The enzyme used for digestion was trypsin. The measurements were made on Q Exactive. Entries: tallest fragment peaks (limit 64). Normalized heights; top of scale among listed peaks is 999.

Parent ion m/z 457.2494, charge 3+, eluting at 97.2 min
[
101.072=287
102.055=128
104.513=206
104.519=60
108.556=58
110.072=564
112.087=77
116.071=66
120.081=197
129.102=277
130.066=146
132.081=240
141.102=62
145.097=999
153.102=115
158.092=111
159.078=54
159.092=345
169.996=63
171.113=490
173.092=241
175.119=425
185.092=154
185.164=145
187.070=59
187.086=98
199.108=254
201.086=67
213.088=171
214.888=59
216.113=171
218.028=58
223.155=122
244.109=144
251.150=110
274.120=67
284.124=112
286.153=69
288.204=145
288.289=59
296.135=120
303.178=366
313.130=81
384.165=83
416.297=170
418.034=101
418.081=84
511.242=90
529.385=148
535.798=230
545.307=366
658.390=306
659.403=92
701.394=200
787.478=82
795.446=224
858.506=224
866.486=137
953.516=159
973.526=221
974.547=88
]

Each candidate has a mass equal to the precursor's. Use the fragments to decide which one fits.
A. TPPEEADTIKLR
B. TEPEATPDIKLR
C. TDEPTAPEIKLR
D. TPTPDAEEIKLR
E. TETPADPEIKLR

D
Matched b and y ions: 5 for A, 4 for B, 4 for C, 9 for D and 4 for E.

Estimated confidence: 99%
Labelled peaks:
y1	175.119
y2	288.204
y3	416.297
y4	529.385
y6	787.478
y7	858.506
y8	973.526
y9++	535.798
b2	199.108
y1-NH3	158.092
a2	171.113
int. PDA	284.124
immonium E	102.055
immonium R-NH3	112.087
Looks chimeric with: TAGWSAHIIEQR [z=3] - b2 173.092, y2 303.178, y4 545.307, y5 658.390, y6 795.446, y7 866.486, y8 953.516